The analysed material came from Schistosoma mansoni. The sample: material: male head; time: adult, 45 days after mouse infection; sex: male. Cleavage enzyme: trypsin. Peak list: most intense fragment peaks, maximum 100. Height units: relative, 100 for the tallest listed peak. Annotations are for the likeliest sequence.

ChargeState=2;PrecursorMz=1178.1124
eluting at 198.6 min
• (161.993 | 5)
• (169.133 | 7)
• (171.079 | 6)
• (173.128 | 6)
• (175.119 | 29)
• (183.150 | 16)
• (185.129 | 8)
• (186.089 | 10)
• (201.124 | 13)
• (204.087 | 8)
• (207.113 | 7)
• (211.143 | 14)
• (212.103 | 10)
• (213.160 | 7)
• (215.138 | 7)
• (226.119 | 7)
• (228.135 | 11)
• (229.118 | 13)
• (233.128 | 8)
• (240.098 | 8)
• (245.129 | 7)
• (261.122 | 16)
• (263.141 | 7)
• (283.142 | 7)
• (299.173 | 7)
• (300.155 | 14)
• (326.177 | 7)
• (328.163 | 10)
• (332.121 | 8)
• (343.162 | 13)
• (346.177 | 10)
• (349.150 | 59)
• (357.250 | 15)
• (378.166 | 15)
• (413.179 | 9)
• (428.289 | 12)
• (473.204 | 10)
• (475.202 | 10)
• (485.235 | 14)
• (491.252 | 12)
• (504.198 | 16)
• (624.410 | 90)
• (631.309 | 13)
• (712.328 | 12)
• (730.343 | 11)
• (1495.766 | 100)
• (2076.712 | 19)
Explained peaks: 357.250 = y3 | 428.289 = y4 | 624.410 = y6 | 1495.766 = y13 | 186.089 = b2 | 349.150 = b3 | 332.121 = b3-NH3 | 730.343 = b7-NH3 | 183.150 = int LP-CO | 185.129 = int LA | 201.124 = int DL-CO | 211.143 = int LP | 229.118 = int DL | 245.129 = int PF | 263.141 = int YV | 300.155 = int DLA | 328.163 = int PFT-H2O | 346.177 = int PFT | 378.166 = int YVD | 491.252 = int YVDL
Peptide candidates:
  NAYVDLALPFTSFYEPVAPIK, good, 90%
Mods: none
Molecular formula: C114H167N23O31
Monoisotopic mass: 2354.2198 Da
Explained intensity: 61%
Backbone bonds with an ion: 6 of 20
Organism: Schistosoma mansoni
Order not shown by the fragments: N1-A2, V4-L8, P9-E15, P16-V17, P19-K21